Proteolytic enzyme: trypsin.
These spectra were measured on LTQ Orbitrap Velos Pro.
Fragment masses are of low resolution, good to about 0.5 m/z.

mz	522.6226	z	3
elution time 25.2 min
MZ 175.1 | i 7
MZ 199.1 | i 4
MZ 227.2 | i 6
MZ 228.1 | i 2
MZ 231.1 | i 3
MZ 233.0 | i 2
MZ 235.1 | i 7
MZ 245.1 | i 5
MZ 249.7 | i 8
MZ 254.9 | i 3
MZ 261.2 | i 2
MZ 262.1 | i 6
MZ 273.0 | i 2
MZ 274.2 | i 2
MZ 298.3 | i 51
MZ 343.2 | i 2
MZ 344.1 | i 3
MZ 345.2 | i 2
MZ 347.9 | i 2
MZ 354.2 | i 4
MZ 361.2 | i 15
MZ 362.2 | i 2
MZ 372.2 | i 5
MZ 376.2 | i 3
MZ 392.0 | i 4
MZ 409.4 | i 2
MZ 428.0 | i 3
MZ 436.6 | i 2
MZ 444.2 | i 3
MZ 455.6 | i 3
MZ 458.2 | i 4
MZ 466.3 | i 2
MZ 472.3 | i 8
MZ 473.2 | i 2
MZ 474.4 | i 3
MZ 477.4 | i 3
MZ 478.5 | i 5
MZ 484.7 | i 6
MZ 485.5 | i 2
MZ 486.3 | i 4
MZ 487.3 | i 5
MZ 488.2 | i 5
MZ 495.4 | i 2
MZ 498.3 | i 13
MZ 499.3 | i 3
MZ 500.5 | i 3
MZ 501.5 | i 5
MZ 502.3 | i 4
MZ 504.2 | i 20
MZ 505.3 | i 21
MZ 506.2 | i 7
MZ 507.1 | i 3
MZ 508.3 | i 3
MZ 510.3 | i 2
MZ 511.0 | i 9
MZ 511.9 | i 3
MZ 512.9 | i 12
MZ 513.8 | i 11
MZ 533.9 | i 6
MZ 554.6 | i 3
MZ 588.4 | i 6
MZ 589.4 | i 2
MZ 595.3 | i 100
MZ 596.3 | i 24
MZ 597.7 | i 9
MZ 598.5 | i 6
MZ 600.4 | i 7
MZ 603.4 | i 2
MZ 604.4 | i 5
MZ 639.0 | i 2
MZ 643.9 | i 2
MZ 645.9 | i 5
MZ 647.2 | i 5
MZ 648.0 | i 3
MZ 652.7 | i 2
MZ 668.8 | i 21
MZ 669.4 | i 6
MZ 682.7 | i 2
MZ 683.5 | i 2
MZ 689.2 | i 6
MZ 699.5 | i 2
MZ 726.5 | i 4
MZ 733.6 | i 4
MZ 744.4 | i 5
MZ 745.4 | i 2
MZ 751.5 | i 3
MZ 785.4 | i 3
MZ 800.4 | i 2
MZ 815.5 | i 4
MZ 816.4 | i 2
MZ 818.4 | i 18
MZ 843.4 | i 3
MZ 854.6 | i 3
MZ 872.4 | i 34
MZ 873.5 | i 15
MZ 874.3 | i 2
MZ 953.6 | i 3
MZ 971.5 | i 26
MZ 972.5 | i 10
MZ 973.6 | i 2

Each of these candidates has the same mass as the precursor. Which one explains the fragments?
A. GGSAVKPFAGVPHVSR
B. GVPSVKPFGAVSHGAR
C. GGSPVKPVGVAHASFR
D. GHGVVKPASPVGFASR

GGSAVKPFAGVPHVSR, choice A. Matched ions (b and y): 27 for A, 2 for B, 5 for C and 4 for D.

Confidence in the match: very high, 99%
Marked peaks:
m/z 175.1: y1+
m/z 262.1: y2+
m/z 361.2: y3+
m/z 498.3: y4+
m/z 249.7: y4++
m/z 595.3: y5+
m/z 298.3: y5++
m/z 597.7: y11++
m/z 372.2: b5+
m/z 744.4: b8+
m/z 815.5: b9+
m/z 872.4: b10+
m/z 971.5: b11+
m/z 354.2: b5-H2O+
m/z 362.2: y3+ isotope
m/z 499.3: y4+ isotope
m/z 596.3: y5+ isotope
m/z 745.4: b8+ isotope
m/z 816.4: b9+ isotope
m/z 873.5: b10+ isotope
m/z 972.5: b11+ isotope